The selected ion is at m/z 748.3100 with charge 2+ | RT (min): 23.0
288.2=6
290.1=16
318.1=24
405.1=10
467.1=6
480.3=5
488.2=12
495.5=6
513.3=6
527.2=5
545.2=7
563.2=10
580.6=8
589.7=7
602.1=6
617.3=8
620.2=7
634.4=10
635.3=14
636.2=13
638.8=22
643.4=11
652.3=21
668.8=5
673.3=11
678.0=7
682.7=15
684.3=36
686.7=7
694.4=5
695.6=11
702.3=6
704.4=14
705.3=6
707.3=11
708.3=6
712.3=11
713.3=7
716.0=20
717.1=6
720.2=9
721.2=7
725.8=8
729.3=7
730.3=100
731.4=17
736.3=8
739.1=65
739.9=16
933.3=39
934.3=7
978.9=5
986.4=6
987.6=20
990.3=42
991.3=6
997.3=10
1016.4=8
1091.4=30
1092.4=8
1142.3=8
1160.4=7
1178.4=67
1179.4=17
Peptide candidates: {"MWSTGPEARDGDSS": "very strong, 99%"}
Modified residues: none
Precursor error: +0.6 ppm
Cleavages seen: 9 of 13
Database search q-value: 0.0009
Specificity: one end was not made by the enzyme
Order not shown by the fragments: P6-E7, D10-D12
Identified fragments:
636.2	y6
707.3	y7
933.3	y9
467.1	y9²⁺
990.3	y10
1091.4	y11
1178.4	y12
589.7	y12²⁺
682.7	y13²⁺
318.1	b2
405.1	b3
563.2	b5
1016.4	b9
652.3	b12²⁺
488.2	b4-H2O
545.2	b5-H2O
290.1	a2 or y3-H2O
739.1	p-H2O²⁺
708.3	y7 iso1
934.3	y9 iso1
991.3	y10 iso1
1092.4	y11 iso1
1179.4	y12 iso1

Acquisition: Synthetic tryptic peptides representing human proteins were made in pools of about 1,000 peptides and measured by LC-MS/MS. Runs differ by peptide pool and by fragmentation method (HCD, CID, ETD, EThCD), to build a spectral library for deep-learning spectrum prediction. Sample conditions: run type: standard; material: synthetic tryptic peptide pool. How were the spectra acquired? On Orbitrap Fusion ETD, using CID. Fragment m/z values are accurate only to about 0.5. These are synthetic peptides, not a digest.